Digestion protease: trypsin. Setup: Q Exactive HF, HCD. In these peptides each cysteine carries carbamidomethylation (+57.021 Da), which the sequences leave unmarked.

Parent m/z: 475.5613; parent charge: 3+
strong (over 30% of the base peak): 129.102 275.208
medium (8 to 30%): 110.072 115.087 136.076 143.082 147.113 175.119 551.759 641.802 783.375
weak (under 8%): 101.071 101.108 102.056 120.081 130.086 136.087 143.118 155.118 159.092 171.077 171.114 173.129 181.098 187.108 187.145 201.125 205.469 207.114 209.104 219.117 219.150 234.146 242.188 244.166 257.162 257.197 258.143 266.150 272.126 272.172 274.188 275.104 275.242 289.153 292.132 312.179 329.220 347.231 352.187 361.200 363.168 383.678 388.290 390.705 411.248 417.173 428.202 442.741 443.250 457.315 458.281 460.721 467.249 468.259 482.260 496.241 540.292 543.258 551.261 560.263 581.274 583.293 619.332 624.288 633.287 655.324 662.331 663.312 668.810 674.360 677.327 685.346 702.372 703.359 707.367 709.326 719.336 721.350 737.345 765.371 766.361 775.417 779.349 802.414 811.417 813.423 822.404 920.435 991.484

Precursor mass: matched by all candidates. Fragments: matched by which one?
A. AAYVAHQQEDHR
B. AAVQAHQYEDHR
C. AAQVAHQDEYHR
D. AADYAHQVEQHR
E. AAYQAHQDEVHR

AAYQAHQDEVHR, candidate E.

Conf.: 0.99
Assignments: immonium Q 101.07; immonium E 102.06; immonium H 110.07; a2 115.09; immonium Y 136.08; b2 143.08; y1 175.12; y2 312.18; internal-AYQ 363.17; y6-NH3^2 383.68; y3 411.25; b4-NH3 417.17; y10^3 428.20; y7^2 460.72; y8^2 496.24; y4 540.29; y9-H2O^2 551.26; y9-NH3^2 551.76; y9^2 560.26; b6-H2O 624.29; y10-NH3^2 633.29; y10^2 641.80; y5 655.32; y11-NH3^2 668.81; y11^2 677.33; y6-H2O 765.37; y6-NH3 766.36; y6 783.38; y7 920.44; y8 991.48